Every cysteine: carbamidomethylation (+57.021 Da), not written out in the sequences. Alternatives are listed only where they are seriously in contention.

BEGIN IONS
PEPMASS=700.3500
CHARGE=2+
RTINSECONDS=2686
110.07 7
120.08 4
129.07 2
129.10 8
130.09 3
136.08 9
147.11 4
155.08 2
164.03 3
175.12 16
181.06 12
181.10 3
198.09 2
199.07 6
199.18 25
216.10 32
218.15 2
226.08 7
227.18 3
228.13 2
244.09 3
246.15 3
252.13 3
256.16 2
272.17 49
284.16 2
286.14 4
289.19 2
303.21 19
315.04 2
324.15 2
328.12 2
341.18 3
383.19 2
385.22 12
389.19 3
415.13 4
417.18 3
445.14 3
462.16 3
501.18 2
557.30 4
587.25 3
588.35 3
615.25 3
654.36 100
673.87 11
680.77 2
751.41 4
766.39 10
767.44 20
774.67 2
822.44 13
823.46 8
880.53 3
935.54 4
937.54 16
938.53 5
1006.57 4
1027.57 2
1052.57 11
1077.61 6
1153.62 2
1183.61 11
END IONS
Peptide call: SQMDGLIPGVEPR via the M+1 peak, probable
Formula: C59H99N17O20S; Neutral mass: 1398.685 Da (M+1 peak); Stretches of unproven order: S1-Q2, G9-E11
Annotation: 155.08: PG internal; 175.12: y1; 198.09: b2-H2O; 199.07: b2-NH3; 199.18: LI-CO internal; 216.10: b2; 227.18: LI internal; 272.17: y2; 286.14: DGL internal; 383.19: PGVE internal; 417.18: MDGL internal; 445.14: b4-NH3; 462.16: b4; 501.18: b5-H2O; 557.30: y5; 615.25: b6-NH3; 654.36: y6; 767.44: y7; 880.53: y8; 937.54: y9; 1052.57: y10; 1183.61: y11

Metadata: The sample was obtained from Homo sapiens. Proteolysis: trypsin. Fragmented by HCD.